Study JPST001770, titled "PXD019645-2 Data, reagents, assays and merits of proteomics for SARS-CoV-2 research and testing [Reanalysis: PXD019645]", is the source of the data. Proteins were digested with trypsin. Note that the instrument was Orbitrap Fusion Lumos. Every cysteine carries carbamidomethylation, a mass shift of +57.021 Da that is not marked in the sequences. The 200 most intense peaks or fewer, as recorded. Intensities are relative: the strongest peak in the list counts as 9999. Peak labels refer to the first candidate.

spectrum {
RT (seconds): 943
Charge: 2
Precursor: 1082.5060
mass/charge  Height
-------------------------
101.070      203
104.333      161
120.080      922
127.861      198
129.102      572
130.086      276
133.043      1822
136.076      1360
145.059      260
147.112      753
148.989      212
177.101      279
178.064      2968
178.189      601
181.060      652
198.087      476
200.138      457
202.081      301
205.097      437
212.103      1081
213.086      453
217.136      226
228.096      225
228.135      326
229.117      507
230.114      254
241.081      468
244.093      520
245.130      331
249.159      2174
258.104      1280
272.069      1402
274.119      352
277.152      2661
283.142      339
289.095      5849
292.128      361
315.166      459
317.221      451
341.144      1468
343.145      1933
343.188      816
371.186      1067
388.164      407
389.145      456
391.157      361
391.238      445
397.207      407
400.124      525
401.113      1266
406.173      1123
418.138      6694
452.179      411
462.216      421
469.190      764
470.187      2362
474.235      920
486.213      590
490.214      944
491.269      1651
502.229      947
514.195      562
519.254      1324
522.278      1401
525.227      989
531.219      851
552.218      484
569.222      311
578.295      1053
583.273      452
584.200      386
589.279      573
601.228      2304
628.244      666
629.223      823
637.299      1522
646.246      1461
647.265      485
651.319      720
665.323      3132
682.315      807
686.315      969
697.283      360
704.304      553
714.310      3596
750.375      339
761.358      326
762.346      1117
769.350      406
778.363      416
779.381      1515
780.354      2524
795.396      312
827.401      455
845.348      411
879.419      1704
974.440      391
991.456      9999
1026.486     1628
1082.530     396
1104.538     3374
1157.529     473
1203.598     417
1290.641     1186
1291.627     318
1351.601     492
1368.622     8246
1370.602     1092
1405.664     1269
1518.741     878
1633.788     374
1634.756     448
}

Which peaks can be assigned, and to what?
991.456 -> y8, 418.138 -> b3, 289.095 -> b2, 714.310 -> PDQEML internal, 1104.538 -> y9, 470.187 -> PDQE internal, 601.228 -> PDQEM internal, 133.043 -> a1, 637.299 -> y11-NH3++, 779.381 -> y6, 341.144 -> PDQ internal, 646.246 -> b5, 272.069 -> b2-NH3, 522.278 -> y4, 1405.664 -> y12, 401.113 -> b3-NH3, 1290.641 -> y11, 762.346 -> y6-NH3, 502.229 -> QEML internal, 1518.741 -> y13, 531.219 -> b4, 629.223 -> b5-NH3, 147.112 -> y1, 651.319 -> y5, 628.244 -> b5-H2O, 129.102 -> y1-H2O, 514.195 -> b4-NH3, 400.124 -> b3-H2O, 244.093 -> DQ internal, 229.117 -> LD internal, 389.145 -> QEM internal, 213.086 -> PD internal, 391.238 -> y3, 1203.598 -> y10, 974.440 -> y8-NH3, 1633.788 -> y14, 245.130 -> ML internal, 761.358 -> y6-H2O, 130.086 -> y1-NH3, 217.136 -> ML-CO internal, 101.070 -> immonium Q

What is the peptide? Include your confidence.
CQELDLDSVLPDQEMLMK
Estimated confidence: 99%
Other contenders: -